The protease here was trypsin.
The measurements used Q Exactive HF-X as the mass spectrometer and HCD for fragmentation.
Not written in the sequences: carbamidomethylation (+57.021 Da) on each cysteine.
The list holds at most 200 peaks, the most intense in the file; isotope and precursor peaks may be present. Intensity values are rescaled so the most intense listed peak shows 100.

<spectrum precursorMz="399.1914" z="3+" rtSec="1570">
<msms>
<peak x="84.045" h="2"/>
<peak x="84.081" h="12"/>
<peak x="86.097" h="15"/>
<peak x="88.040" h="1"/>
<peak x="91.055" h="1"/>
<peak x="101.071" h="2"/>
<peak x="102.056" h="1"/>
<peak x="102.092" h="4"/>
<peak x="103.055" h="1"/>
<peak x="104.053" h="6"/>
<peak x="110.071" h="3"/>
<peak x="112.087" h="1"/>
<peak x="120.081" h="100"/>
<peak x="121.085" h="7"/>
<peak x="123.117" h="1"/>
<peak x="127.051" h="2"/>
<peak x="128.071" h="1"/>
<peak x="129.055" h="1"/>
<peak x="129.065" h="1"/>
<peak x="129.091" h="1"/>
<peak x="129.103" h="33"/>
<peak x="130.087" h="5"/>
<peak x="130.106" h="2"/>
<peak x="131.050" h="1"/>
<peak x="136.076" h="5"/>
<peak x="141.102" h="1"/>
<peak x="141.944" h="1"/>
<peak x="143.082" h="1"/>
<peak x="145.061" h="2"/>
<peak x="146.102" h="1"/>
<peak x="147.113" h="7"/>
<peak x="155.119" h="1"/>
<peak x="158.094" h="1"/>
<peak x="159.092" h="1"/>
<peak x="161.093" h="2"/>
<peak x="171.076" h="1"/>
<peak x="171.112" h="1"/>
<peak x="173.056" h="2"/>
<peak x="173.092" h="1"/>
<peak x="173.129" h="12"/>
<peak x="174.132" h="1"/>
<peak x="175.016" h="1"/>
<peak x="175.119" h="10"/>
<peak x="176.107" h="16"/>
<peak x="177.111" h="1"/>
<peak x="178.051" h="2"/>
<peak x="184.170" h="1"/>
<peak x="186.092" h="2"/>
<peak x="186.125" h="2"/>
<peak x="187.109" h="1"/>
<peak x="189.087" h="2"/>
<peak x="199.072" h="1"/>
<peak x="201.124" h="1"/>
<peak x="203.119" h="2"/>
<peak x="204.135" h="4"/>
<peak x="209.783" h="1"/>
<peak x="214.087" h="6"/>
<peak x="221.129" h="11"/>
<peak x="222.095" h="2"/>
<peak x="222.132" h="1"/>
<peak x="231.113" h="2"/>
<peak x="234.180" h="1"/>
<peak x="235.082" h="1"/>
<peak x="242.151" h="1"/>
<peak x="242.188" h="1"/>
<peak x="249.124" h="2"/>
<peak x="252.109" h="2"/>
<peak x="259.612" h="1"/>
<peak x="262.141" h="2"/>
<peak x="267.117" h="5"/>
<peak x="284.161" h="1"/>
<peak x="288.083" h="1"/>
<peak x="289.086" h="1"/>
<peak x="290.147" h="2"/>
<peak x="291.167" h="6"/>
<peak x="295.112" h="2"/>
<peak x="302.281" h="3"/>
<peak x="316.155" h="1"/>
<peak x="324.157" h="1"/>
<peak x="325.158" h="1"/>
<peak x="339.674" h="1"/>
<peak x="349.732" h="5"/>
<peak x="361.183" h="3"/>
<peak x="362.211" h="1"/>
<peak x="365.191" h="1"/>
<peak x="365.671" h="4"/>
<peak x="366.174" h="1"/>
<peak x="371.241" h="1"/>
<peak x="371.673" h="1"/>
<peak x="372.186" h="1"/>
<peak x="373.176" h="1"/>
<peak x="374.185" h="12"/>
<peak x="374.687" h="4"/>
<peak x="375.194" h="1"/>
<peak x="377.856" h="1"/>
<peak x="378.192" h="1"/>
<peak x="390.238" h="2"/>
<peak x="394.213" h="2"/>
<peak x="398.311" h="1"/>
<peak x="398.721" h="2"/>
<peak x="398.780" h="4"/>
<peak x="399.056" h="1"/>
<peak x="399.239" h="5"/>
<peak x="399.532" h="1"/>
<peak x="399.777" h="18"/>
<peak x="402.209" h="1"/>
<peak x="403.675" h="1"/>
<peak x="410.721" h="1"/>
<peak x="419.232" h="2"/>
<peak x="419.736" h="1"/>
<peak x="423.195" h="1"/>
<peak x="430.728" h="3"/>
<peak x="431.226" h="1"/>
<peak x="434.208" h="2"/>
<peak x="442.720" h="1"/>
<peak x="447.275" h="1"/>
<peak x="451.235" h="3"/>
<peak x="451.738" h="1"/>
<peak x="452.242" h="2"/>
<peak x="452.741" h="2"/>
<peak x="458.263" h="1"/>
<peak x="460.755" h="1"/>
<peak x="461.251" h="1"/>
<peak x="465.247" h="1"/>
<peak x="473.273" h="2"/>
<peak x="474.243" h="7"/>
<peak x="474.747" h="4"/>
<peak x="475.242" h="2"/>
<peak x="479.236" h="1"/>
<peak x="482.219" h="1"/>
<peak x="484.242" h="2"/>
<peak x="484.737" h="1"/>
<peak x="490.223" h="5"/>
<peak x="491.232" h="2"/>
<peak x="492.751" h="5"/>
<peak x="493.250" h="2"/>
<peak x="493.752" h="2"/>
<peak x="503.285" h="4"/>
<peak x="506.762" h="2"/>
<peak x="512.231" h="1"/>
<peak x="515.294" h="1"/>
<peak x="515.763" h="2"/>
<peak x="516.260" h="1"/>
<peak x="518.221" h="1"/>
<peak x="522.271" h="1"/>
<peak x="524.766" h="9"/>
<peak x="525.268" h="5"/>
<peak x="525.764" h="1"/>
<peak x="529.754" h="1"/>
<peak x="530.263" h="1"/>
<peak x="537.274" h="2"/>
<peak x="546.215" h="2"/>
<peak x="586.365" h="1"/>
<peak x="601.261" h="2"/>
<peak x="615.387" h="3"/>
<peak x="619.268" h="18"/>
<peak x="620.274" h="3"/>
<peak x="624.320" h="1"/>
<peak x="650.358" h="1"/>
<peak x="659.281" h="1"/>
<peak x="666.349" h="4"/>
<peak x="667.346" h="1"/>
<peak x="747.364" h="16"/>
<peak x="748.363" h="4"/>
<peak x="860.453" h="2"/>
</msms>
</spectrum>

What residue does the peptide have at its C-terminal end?
Lysine (K)

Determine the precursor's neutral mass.
Applying (m/z − 1.00728) × 3 yields 1194.552 Da.

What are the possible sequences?
FM(ox)NHLM(ox)VSGK
Assignment confidence: confident
Could also be: n/a

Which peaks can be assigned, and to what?
y1 at 147.113, y2 at 204.135, y3 at 291.167, y4 at 390.238, y5 at 537.274, y6 at 650.358, y7(2+) at 394.213, y8(2+) at 451.235, b2 at 295.112, b4 at 546.215, b6(2+) at 403.675, y1-H2O at 129.103, y1-NH3 at 130.087, y2-H2O at 186.125, y2-NH3 at 187.109, y5-CH4SO at 473.273, y7-CH4SO(2+) at 362.211, y8-CH4SO(2+) at 419.232, y8-NH3(2+) at 442.720, b2-CH4SO at 231.113, b4-CH4SO at 482.219, a2 at 267.117, a4 at 518.221, int. M(ox)NHL at 512.231, imm. K-NH3 at 84.081, imm. L/I at 86.097, imm. M at 104.053, imm. H at 110.071, imm. F at 120.081, imm. F 13C at 121.085, y1-H2O 13C at 130.106, y8-CH4SO(2+) 13C at 419.736, y8(2+) 13C at 451.738
Probably mixed in: FTSIKEEADR, charge 3, m/z 399.20; its peaks: y1 at 175.119, b2 at 249.124, y2 at 290.147, y3 at 361.183, y5 at 619.268, y6 at 747.364, y7 at 860.453